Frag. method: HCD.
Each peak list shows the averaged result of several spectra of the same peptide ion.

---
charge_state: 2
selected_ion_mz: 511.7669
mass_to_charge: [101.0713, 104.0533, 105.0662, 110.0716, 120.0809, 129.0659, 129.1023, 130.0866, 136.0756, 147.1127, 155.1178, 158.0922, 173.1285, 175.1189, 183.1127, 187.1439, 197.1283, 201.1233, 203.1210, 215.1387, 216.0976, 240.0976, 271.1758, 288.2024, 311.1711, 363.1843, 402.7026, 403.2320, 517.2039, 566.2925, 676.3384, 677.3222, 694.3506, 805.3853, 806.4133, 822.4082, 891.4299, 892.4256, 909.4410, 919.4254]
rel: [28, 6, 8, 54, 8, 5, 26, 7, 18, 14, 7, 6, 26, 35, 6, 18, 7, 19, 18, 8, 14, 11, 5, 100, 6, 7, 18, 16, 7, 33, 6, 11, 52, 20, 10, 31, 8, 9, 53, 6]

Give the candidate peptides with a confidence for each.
{"LSQQYDLR": "99%"}

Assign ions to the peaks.
101.0713: immonium Q, 136.0756: immonium Y, 158.0922: y1-NH3, 173.1285: a2, 175.1189: y1, 183.1127: b2-H2O, 201.1233: b2, 216.0976: int(SQ), 271.1758: y2-NH3, 288.2024: y2, 311.1711: b3-H2O, 402.7026: y6-H2O++, 403.2320: y3, 566.2925: y4, 676.3384: y5-H2O, 677.3222: y5-NH3, 694.3506: y5, 805.3853: y6-NH3, 822.4082: y6, 891.4299: y7-H2O, 909.4410: y7

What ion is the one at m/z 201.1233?
It is b2 at m/z 201.1233: the first 2 residues (LS), charge 1+.

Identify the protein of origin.
Glycolate oxidase subunit GlcD (glcD, P0AEP9), residues 373 to 380.

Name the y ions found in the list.
y1, y2, y3, y4, y5, y6 and y7.